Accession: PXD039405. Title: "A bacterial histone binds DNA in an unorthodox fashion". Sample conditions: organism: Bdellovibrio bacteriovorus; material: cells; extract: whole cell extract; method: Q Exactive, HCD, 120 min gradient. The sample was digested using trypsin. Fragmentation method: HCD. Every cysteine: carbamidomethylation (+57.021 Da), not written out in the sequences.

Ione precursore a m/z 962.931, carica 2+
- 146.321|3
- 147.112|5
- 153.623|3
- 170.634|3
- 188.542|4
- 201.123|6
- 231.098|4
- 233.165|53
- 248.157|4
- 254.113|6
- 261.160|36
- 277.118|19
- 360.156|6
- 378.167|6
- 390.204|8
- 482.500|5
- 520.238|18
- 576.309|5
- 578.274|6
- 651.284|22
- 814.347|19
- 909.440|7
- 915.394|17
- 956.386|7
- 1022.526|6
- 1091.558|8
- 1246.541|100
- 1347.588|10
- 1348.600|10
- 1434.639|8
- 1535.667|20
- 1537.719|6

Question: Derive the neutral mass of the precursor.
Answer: A neutral mass of 1923.847 Da follows from (m/z − 1.00728) × 2.

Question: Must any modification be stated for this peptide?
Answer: The answer is no.

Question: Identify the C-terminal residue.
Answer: Lysine (K).

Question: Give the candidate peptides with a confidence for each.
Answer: LFETSTPSFTYMNDGSK (0.99)

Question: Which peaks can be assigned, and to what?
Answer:
147.112	y1
231.098	internal ET
233.165	a2
261.160	b2
277.118	internal FE
360.156	internal FET-18
378.167	internal FET
390.204	b3
520.238	y5
578.274	b5
651.284	y6
814.347	y7
915.394	y8
1246.541	y11
1347.588	y12
1348.600	y12 isotope
1434.639	y13
1535.667	y14

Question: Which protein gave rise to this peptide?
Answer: diphosphomevalonate decarboxylase (B9G79_10745, A0A1Z3N960, Bdellovibrio bacteriovorus), residues 247 to 263.

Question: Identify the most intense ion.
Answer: For m/z 1246.541, the assignment is y11: the last 11 residues (PSFTYMNDGSK), charge 1+.